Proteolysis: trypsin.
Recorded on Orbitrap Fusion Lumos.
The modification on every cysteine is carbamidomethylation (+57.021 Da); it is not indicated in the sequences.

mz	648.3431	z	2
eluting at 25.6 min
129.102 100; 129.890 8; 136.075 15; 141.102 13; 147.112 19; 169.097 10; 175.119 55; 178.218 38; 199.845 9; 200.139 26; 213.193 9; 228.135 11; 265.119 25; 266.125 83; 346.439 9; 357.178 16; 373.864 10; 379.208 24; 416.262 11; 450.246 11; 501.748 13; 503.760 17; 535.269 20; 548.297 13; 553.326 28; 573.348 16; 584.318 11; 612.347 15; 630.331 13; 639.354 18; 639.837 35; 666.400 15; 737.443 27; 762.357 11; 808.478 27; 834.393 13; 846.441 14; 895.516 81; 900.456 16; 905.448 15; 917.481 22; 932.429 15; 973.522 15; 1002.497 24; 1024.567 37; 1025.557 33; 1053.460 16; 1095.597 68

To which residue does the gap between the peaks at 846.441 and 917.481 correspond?
A residue mass of 71.037, that of alanine (A), matches the observed gap of 71.040.

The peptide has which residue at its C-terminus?
Residue: arginine (R).

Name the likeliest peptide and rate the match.
- GAHLASADELRR	99%

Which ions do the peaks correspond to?
y1 at 175.12, b3 at 266.13, b4 at 379.21, b5 at 450.25, y4 at 573.35, y10²⁺ at 584.32, precursor-NH3²⁺ at 639.84, y7 at 846.44, y8-NH3 at 900.46, y8 at 917.48

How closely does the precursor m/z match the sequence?
From the calculated m/z, 648.3444, an error of -2.0 ppm follows.

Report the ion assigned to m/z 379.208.
Identity of m/z 379.208: b4 - the first 4 residues (GAHL), charge 1+.

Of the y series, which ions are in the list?
y1, y4, y7, y8 and y10.